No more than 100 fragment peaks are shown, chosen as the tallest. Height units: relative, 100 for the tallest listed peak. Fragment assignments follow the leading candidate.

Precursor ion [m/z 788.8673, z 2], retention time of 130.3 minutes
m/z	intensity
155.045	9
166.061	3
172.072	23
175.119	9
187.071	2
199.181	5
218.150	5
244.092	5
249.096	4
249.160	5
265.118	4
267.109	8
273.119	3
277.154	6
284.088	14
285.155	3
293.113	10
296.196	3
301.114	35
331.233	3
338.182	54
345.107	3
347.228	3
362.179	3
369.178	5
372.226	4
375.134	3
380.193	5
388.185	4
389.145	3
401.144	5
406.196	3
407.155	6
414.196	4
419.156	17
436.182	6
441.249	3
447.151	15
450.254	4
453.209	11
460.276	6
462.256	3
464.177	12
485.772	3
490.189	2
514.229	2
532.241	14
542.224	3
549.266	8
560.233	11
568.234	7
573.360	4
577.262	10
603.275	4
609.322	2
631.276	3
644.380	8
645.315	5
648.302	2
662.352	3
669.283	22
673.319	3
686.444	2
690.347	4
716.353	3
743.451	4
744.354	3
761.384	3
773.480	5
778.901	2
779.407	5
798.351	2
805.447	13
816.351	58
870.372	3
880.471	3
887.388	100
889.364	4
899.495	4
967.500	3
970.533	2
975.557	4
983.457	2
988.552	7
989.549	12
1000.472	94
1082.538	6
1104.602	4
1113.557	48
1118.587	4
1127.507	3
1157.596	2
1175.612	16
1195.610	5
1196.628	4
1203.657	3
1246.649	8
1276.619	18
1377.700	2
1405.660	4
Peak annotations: 155.045 is b2-NH3 | 172.072 is b2 | 175.119 is y1 | 244.092 is int(NE) | 249.160 is int(YL-CO) | 265.118 is int(EY-CO) | 273.119 is a3 | 277.154 is int(YL) | 284.088 is b3-NH3 | 293.113 is int(EY) | 301.114 is b3 | 338.182 is y2 | 388.185 is int(EYL-H2O) | 389.145 is int(NEY-H2O) | 406.196 is int(EYL) | 407.155 is int(NEY) | 436.182 is y3-NH3 | 447.151 is b4-NH3 | 453.209 is y3 | 464.177 is b4 | 549.266 is a5 | 560.233 is b5-NH3 | 568.234 is y4 | 577.262 is b5 | 662.352 is a6 | 669.283 is y5 | 673.319 is b6-NH3 | 690.347 is b6 | 744.354 is b7-NH3 | 761.384 is b7 | 816.351 is y6 | 887.388 is y7 | 1000.472 is y8 | 1113.557 is y9 | 1276.619 is y10 | 1405.660 is y11
Match: GNEYLLAFTDDYR (firm)
Chemical formula: C71H101N17O24
Theoretical neutral mass: 1575.7205 Da
Backbone bonds with an ion: 11 of 12
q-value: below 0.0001
From protein: Uncharacterized protein (aq_492, O66782)
Location: 18-30
Organism: Aquifex aeolicus
Order not shown by the fragments: G1-N2
Looks chimeric with: GYKPVVVSSAMAGETDSLIELAK, 3+, precursor 789.08. Ions: 218.150 is y2 | 331.233 is y3 | 460.276 is y4 | 573.360 is y5 | 644.380 is b6 | 686.444 is y6 | 773.480 is y7 | 989.549 is y9 | 1118.587 is y10 | 1175.612 is y11 | 1246.649 is y12 | 1377.700 is y13

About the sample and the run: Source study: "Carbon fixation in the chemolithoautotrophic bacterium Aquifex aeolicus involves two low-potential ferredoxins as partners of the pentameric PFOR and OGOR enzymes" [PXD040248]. Species: Aquifex aeolicus. Sample conditions: strain: VF5; material: cells; medium: SME mineral medium with thiosulfate under H2/CO2; time: late exponential phase; extract: total protein extract (5% SDS), S-Trap digestion. Digestion enzyme: trypsin. Instrument used: Q Exactive. Fragmentation used: HCD.